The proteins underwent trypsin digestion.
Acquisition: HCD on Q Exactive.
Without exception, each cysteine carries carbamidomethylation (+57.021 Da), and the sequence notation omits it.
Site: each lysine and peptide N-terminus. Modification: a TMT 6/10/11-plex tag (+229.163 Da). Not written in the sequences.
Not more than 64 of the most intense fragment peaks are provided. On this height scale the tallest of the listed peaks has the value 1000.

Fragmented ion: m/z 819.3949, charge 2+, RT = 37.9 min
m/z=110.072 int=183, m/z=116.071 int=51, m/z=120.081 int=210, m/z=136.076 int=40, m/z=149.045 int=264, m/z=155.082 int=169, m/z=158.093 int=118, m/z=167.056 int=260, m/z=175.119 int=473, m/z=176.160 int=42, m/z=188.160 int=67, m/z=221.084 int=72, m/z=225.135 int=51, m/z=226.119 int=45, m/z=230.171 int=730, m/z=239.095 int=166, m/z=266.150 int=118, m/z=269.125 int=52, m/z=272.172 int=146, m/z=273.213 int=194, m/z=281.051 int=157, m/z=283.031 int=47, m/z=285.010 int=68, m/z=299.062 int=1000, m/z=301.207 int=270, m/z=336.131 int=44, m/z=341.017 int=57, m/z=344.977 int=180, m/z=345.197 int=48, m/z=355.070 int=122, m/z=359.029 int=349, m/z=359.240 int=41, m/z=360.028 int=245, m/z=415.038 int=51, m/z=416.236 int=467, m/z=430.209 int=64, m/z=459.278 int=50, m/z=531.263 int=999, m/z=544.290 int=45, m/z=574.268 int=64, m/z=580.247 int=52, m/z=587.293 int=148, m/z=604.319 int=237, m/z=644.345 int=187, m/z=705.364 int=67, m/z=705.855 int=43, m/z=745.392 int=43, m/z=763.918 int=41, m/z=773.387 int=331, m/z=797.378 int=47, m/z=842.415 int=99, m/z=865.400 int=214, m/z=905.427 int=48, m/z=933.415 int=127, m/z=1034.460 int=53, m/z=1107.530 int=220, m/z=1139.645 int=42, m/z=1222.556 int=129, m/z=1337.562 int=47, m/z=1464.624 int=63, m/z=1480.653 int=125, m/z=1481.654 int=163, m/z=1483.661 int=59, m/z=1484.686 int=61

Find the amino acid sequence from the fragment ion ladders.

Precursor neutral mass is 1636.775 Da (m/z 819.3949, charge state 2+).

Reading the y ions from the C-terminus, with water plus a proton (19.018) as the start:
y1 175.119: +156.101 = R
y? 604.319: +429.200 = a gap, left open
y? 705.364: +101.045 = T
y? 865.400: +160.036 = C(+57.02)
y? 1107.530: +242.130 = a gap (could be E + L/I, in either order)
y? 1222.556: +115.026 = D
Gap between the last y ion and the whole peptide (MH+): 415.23 = a gap (could be W, or A + D, or E + G, after taking off the terminal +229.16, in either order)

b ladder (N-terminus first), start = proton (1.007):
b1 301.207: +300.200 = A with the terminal +229.16
b2 416.236: +115.029 = D
b3 531.263: +115.027 = D
b4 644.345: +113.082 = L/I
b5 773.387: +129.042 = E
b6 933.415: +160.028 = C(+57.02)
b7 1034.460: +101.045 = T

Reading, N- to C-terminus: ADDLECT[gap 429.200]R (unresolved stretches are given as masses). L = Leu or Ile.

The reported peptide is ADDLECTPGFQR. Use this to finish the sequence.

429.200 Da is PGFQ, whose residues add up to 429.201.
Whole peptide: calculated 1636.772 Da, measured 1636.775.

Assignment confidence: firm, 99%
Ion assignments: 531.263 (b3); 230.171 (whole tag); 175.119 (y1); 416.236 (b2); 773.387 (b5); 301.207 (b1); 604.319 (y5); 1107.530 (y9); 865.400 (y7); 120.081 (F immonium); 273.213 (a1); 644.345 (b4); 155.082 (PG internal); 587.293 (y5-NH3); 1222.556 (y10); 933.415 (b6); 158.093 (y1-NH3); 705.364 (y6); 430.209 (PGFQ internal); 1034.460 (b7); 905.427 (a6); 1337.562 (y11); 745.392 (a5)